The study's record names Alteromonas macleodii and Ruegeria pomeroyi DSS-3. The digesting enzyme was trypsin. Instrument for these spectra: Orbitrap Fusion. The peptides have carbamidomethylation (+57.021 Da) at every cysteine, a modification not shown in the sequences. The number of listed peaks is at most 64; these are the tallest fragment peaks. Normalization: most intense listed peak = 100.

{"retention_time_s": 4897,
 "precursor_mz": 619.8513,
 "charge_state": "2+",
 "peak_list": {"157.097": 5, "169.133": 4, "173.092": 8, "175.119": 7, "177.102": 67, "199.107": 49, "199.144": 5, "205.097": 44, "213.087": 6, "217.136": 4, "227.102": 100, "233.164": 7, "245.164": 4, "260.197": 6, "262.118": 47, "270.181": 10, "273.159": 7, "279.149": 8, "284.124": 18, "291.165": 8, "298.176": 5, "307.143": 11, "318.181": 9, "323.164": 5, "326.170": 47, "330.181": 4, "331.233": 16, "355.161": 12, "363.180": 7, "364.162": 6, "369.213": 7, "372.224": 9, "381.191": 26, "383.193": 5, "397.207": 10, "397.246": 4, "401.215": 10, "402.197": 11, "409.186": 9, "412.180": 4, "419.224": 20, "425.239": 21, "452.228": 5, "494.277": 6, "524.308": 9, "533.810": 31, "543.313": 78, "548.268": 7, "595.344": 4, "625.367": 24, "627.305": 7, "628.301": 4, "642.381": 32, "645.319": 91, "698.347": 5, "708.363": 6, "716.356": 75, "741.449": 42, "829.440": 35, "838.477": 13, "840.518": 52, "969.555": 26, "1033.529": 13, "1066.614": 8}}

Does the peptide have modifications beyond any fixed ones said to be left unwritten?
No modifications to list.

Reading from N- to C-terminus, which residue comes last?
K = lysine.

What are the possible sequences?
TAPEVVVPDALK
Certainty: very high

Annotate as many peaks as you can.
173.092 = b2, 260.197 = y2, 284.124 = int(PDA), 326.170 = int(PEV), 331.233 = y3, 383.193 = int(VPDA), 397.207 = int(APEV), 425.239 = int(PEVV), 524.308 = int(PEVVV), 533.810 = y10++, 543.313 = y5, 642.381 = y6, 741.449 = y7, 840.518 = y8, 969.555 = y9, 1066.614 = y10
Likely also present: GFGFIAPEQGSK, 2+, precursor 619.31. Ions: 205.097 = b2, 262.118 = b3, 291.165 = y3, 409.186 = b4, 419.224 = y4, 548.268 = y5, 645.319 = y6, 716.356 = y7, 829.440 = y8, 1033.529 = y10